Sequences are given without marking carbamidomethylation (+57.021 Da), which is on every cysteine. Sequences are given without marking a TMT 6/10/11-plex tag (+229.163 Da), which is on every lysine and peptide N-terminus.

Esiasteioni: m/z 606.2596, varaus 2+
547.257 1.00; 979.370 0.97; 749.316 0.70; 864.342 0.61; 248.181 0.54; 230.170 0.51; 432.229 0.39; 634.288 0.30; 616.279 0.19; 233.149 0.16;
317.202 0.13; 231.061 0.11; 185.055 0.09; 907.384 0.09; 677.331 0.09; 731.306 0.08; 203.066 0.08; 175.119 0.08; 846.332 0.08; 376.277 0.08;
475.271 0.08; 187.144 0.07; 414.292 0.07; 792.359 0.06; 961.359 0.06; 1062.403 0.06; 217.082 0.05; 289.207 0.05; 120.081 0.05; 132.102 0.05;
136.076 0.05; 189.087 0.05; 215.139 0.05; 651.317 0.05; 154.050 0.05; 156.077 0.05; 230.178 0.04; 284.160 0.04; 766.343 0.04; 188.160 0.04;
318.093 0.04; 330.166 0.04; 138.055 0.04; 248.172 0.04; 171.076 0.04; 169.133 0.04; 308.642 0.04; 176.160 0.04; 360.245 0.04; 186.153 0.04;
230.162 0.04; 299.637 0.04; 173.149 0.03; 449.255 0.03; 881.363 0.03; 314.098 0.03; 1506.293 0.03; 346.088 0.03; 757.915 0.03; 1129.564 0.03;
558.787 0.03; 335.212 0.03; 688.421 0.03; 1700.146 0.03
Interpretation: SDDSDDDTL
Posterior probability: 99%
Runners-up: none close
Mods: only the fixed ones | Chemical formula: C44[13C]4H75N10[15N]O25 | Calculated monoisotopic mass: 1210.5040 Da | Intensity explained: 72% | Cleavages seen: 8 of 8 | Organism: Rattus norvegicus | Measured neutral mass: 1210.505 Da
Explained peaks:
- y1, 132.102
- y2, 233.149
- b1, 317.202
- b2, 432.229
- b3, 547.257
- b4, 634.288
- b5, 749.316
- b6, 864.342
- b7, 979.370
- y2-H2O, 215.139
- y3-H2O, 330.166
- b4-H2O, 616.279
- b5-H2O, 731.306
- b6-H2O, 846.332
- b7-H2O, 961.359
- b8-H2O, 1062.403
- a1, 289.207
- internal DS-H2O, 185.055
- internal DT-CO, 189.087
- internal DS, 203.066
- internal DT, 217.082
- internal DD, 231.061
- internal DDS, 318.093
- internal DDD, 346.088
- tag ion, 230.170

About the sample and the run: Source organism: Rattus norvegicus. Conditions of this sample: material: whole brain. Digestion: trypsin. Mass spectrometer: Orbitrap Fusion. Fragmentation method: HCD.